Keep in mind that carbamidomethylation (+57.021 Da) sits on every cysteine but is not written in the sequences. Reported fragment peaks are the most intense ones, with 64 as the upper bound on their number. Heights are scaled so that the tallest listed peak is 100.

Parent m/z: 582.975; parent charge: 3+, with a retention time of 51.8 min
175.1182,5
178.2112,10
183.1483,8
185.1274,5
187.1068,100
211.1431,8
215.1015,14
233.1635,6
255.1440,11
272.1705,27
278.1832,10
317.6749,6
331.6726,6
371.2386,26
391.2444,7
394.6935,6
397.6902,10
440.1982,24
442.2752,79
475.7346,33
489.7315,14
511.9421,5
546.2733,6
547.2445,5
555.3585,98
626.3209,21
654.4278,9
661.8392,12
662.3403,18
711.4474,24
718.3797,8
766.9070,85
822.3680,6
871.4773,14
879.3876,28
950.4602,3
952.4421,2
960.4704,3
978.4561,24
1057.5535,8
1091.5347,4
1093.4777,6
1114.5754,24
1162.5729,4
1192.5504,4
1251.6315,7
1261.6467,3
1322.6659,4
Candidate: DVPIAHGWCGVLAVPR 99%
Monoisotopic mass: 1745.9035 Da | Matched intensity: 75% | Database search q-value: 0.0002 | Observed mass: 1745.903 Da | Order not fixed by the main ion series: D1-V2
Assigned peaks:
m/z 175.1182: y1
m/z 183.1483: int PI-CO
m/z 185.1274: int IA
m/z 187.1068: a2
m/z 211.1431: int PI
m/z 215.1015: b2
m/z 255.1440: y2-NH3
m/z 272.1705: y2
m/z 278.1832: y5^2
m/z 371.2386: y3
m/z 442.2752: y4
m/z 547.2445: b10^2
m/z 555.3585: y5
m/z 626.3209: y11^2
m/z 654.4278: y6
m/z 661.8392: y12^2
m/z 662.3403: int PIAHGW
m/z 711.4474: y7
m/z 718.3797: y13^2
m/z 766.9070: y14^2
m/z 871.4773: y8
m/z 1057.5535: y9
m/z 1093.4777: b10
m/z 1114.5754: y10
m/z 1192.5504: b11
m/z 1251.6315: y11
m/z 1322.6659: y12

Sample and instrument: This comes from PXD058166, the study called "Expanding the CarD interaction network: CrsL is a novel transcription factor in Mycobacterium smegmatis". The sample is from Mycolicibacterium smegmatis. Sample conditions: material: cells; genotype: CarD-FLAG; treatment: anhydrotetracycline induction; dose: 1 ng/mL anhydrotetracycline; time: stationary phase (24 h); medium: Middlebrook 7H9 with 0.2% glycerol and 0.05% Tween 80; extract: anti-FLAG immunoprecipitation eluate. Proteins were subjected to digestion with trypsin. The instrument was Orbitrap Fusion Lumos, and the fragmentation method was HCD.